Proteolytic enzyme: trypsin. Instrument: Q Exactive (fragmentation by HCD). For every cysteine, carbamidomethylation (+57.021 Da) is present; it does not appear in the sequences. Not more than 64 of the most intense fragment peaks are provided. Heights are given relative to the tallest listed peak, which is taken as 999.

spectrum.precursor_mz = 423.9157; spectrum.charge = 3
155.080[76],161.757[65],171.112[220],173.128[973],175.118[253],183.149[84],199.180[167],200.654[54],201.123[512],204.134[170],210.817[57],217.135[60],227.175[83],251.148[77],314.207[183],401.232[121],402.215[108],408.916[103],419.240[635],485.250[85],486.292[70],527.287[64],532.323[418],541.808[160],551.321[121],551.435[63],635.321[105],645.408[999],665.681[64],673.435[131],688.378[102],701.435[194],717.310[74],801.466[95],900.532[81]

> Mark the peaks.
{"204.134": "y2+", "551.321": "y5+", "688.378": "y6+", "801.466": "y7+", "401.232": "y7++", "900.532": "y8+", "486.292": "y9++", "171.112": "b2+", "541.808": "y10-NH3++"}

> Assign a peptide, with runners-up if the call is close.
AVQAVLHSFLGK
Confidence: confident

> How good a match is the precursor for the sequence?
Since the calculated m/z is 423.9153, the error works out to +0.9 ppm.

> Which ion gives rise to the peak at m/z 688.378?
That's y6+ at m/z 688.378, in other words the last 6 residues (HSFLGK), charge 1+.